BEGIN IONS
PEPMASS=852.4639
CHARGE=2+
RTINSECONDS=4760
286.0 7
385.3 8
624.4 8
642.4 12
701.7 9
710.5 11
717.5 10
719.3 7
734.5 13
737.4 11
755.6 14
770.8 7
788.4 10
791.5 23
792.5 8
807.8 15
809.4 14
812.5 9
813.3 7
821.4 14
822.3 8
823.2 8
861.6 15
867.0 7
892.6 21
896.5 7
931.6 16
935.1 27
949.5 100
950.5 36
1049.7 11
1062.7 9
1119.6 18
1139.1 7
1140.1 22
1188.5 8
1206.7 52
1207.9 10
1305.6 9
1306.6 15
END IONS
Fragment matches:
734.5 y8+
791.5 y9+
892.6 y10+
949.5 y11+
1062.7 y12+
1119.6 y13+
1206.7 y14+
286.0 b3+
642.4 b7+
755.6 b8+
812.5 b9+
717.5 y8-NH3+
931.6 y11-H2O+
624.4 b7-H2O+
737.4 b8-H2O+
896.5 b10-NH3+
792.5 y9+ isotope
950.5 y11+ isotope
1207.9 y14+ isotope
Match: IDGLVSGIGTGGTITGTGK
Conf.: confident, 99%
Modified residues: none; Molecular formula: C72H126N20O27; Mass error: +1.8 ppm; Explained intensity: 62%; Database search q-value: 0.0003; Observed mass: 1702.913 Da

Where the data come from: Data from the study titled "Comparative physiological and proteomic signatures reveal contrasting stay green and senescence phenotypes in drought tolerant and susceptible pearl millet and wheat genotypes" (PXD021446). Species in the dataset: Triticum aestivum and [Pennisetum] glaucum subsp. monodii. Sample details: extract: total protein, SDS-PAGE pre-fractionated, in-gel tryptic digest. The protease used was trypsin. The spectra come from LTQ Orbitrap Elite, and fragmentation was by CID. Fragment m/z values are accurate only to about 0.5.